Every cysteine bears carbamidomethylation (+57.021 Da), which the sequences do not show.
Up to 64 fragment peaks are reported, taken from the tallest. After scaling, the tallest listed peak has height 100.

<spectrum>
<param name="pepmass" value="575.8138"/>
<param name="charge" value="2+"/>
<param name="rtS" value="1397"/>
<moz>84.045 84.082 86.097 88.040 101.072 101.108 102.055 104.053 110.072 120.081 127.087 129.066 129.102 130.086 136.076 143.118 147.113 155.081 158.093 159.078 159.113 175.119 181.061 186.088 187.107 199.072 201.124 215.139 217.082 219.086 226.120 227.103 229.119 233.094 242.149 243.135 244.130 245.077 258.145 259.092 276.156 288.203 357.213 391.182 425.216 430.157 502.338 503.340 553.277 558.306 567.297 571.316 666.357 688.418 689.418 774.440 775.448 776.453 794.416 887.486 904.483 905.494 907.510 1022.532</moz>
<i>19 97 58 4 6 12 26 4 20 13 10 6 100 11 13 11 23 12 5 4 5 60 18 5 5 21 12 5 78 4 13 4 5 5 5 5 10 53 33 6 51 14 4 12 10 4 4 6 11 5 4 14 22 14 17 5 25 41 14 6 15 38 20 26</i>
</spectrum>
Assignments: 175.119 [y1 +R], 425.216 [y3 +SY], 553.277 [y4 +Q], 666.357 [y5 +L], 794.416 [y6 +Q], 907.510 [y7 +L], 1022.532 [y8 +D], 244.130 [b2 +KD], 357.213 [b3 +L], 158.093 [y1-NH3], 226.120 [b2-H2O], 227.103 [b2-NH3], 101.108 [a1], 567.297 [precursor-NH3++], 84.045 [imm(Q-NH3)], 84.082 [imm(K-NH3)], 86.097 [imm(L/I)], 88.040 [imm(D)], 101.072 [imm(Q)], 136.076 [imm(Y)]
Peptide candidates:
#1 KDLQLQSYR 0.99
Modified residues: none
Theoretical neutral mass: 1149.6142 Da
Error: -1.0 ppm
Matched intensity: 35%
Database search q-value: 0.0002
Protein: GAF domain protein (MXAN_6298, Q1CYV0)
Precursor neutral mass: 1149.613 Da

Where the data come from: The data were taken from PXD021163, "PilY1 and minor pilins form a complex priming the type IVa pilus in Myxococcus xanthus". The analysed material came from Myxococcus xanthus DK 1622. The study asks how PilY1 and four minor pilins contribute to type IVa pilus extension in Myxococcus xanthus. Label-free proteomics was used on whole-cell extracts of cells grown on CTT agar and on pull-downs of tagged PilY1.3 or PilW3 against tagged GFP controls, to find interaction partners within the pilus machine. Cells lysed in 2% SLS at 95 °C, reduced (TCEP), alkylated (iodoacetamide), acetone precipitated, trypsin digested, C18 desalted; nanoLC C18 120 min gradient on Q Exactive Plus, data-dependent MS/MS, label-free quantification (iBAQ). Experimental condition: strain: DK1622 derivative. Digestion: trypsin.